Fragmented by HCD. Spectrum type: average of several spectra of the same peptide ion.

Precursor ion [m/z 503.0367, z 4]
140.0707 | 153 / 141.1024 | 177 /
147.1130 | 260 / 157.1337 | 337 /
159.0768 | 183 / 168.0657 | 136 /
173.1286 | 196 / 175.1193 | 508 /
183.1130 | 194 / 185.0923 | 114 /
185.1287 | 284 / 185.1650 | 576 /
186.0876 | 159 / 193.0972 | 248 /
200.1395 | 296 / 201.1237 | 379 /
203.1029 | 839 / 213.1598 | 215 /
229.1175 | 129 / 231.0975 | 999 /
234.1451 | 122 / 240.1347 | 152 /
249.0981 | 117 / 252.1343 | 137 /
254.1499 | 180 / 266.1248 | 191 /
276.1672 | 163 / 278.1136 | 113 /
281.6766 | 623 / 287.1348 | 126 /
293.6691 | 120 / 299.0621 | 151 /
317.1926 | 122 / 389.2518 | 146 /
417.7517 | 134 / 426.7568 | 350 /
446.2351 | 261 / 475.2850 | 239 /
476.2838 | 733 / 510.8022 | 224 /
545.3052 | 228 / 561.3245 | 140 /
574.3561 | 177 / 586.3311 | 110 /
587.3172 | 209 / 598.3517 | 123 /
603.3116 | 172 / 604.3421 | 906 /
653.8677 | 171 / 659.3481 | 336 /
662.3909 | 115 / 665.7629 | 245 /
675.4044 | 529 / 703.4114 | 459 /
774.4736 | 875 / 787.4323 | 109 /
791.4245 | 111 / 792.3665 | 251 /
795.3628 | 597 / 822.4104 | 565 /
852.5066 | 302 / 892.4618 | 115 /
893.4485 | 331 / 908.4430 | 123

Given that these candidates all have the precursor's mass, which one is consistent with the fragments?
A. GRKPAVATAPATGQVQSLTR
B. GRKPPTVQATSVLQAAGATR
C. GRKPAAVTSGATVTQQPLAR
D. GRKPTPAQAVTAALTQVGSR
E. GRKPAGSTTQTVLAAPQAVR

Option A: GRKPAVATAPATGQVQSLTR.

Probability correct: 0.99
Peak annotations: 175.1193 [y1]; 240.1347 [int. APA]; 276.1672 [y2]; 287.1348 [int. TGQ]; 293.6691 [y5-H2O++]; 317.1926 [b10+++]; 389.2518 [y3]; 417.7517 [b9-H2O++]; 426.7568 [b9++]; 475.2850 [b10++]; 476.2838 [y4]; 510.8022 [b11++]; 561.3245 [b12++]; 586.3311 [y5-H2O]; 587.3172 [y5-NH3]; 604.3421 [y5]; 653.8677 [b14++]; 703.4114 [y6]; 852.5066 [b9]